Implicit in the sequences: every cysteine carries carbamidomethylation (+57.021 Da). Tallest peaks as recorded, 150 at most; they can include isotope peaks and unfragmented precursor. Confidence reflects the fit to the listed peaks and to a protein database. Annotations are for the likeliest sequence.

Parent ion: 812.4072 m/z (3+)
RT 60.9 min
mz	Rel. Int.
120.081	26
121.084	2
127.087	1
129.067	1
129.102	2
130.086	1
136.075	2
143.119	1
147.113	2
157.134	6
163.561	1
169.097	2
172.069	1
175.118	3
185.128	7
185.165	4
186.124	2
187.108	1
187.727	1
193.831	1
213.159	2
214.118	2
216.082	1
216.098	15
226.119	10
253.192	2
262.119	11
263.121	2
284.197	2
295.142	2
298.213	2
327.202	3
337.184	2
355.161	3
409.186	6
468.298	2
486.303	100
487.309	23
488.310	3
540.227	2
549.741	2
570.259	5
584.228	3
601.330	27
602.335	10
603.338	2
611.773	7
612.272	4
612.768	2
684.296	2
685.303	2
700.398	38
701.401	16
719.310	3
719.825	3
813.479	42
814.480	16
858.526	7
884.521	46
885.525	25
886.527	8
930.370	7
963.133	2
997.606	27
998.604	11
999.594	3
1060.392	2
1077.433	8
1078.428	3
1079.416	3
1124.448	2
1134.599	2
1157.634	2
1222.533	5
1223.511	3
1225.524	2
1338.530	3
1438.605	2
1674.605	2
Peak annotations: 175.118: y_1; 486.303: y_4; 601.330: y_5; 700.398: y_6; 884.521: y_8; 997.606: y_9; 216.098: b_2; 570.259: b_5; 684.296: b_6; 930.370: b_8; 1077.433: b_9; 1338.530: b_11; 186.124: y_3-H2O²⁺; 468.298: y_4-H2O; 295.142: b_3-H2O; 157.134: int IA-CO; 185.128: int IA; 185.165: int VI-CO; 213.159: int VI; 214.118: int NV; 226.119: int PQ; 262.119: int FN; 284.197: int VIA; 298.213: int IAI; 327.202: int NVI; 355.161: int PQE; 409.186: int FFN; 540.227: int MFFN; 584.228: int PQEND; 120.081: immonium F; 121.084: immonium F+i; 263.121: int FN+i; 487.309: y_4+i; 488.310: y_4+2i; 602.335: y_5+i; 603.338: y_5+2i; 685.303: b_6+i; 701.401: y_6+i; 885.525: y_8+i; 886.527: y_8+2i; 998.604: y_9+i; 1078.428: b_9+i
Peptide call: TNPQENDMFFNVIAIVDPLTR as its M+1 isotope
Conf.: fairly confident, 90%
Modified residues: none; Calculated monoisotopic mass: 2433.1998 Da; Matched intensity: 77%; Protein: UDP-glucose:glycoprotein glucosyltransferase 2 (UGGT2, Q9NYU1); Neutral mass: 2434.200 Da (M+1 peak); Residues whose order the peaks leave open: T1-N2, P3-E5, D7-M8, F10-N11, A14-I15, P18-T20

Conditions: Source organism: Homo sapiens. The sample was digested using trypsin. Tandem mass spectra were obtained by HCD.